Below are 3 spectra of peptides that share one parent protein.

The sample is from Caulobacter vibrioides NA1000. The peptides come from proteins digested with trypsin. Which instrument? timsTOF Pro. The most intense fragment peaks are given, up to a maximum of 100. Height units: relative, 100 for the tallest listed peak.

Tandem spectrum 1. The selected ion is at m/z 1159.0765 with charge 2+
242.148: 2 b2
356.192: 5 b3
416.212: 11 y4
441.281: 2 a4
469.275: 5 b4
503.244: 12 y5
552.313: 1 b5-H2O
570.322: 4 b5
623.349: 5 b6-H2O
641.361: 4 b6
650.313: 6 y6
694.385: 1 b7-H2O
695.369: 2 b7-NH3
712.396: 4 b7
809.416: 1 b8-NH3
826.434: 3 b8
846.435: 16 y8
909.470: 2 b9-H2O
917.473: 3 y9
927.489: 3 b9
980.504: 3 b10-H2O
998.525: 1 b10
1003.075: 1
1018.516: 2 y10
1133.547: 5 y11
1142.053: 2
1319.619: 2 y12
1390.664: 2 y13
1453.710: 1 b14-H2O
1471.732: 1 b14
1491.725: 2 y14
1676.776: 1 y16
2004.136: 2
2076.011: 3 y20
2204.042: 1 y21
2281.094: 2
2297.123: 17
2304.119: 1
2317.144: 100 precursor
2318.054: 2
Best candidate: LQNLTAANTAWDTAPVFSPDGK
Assignment confidence: very high

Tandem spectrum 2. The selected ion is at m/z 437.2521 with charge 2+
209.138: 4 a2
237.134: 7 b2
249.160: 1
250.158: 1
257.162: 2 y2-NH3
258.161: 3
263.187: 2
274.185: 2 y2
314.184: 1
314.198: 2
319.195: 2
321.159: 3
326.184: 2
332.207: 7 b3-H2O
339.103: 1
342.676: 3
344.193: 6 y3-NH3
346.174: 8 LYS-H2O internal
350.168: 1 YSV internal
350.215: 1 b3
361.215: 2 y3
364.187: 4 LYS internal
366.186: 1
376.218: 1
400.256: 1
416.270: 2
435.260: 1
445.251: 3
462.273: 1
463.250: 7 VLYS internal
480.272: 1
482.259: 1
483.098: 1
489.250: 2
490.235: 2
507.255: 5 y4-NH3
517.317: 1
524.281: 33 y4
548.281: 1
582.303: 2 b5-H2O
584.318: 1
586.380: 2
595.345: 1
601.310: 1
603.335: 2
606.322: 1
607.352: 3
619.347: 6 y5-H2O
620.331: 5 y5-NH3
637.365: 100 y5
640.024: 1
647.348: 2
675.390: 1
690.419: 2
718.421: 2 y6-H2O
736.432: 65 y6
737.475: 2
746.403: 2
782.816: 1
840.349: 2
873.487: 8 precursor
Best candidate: HVLYSVR
Assignment confidence: very high

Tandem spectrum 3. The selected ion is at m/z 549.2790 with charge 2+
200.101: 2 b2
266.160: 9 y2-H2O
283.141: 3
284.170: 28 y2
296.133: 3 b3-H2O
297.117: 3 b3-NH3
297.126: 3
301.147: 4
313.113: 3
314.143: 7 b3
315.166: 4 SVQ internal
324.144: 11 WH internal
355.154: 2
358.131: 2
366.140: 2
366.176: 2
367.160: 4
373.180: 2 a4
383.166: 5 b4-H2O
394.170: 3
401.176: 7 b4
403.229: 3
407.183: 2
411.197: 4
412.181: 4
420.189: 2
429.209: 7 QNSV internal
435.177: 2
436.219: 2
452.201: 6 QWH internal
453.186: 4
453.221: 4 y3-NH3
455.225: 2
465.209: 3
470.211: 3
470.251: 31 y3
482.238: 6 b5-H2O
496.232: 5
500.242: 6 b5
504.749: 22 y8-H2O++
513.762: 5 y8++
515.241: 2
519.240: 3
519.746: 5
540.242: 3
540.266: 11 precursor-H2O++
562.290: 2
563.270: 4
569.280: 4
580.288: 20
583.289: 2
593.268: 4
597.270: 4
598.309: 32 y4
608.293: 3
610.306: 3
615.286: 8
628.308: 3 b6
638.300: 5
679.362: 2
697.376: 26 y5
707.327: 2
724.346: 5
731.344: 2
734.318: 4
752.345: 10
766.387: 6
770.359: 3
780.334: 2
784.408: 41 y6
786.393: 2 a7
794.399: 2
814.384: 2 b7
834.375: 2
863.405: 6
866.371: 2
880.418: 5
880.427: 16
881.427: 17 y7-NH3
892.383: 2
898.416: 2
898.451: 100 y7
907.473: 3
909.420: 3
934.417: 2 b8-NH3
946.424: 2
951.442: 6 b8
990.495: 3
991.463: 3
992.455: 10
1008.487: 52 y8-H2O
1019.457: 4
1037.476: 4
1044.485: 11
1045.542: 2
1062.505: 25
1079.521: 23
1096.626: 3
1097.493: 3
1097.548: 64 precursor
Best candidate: AQNSVQWHK
Assignment confidence: very high

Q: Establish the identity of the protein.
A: Acylamino-acid-releasing enzyme (CCNA_02065, A0A0H3C9P9).

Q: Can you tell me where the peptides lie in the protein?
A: HVLYSVR (59-65), LQNLTAANTAWDTAPVFSPDGK (283-304), AQNSVQWHK (675-683).

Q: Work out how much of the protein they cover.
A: Residues covered: 38; residues in the protein: 700; coverage: 5%.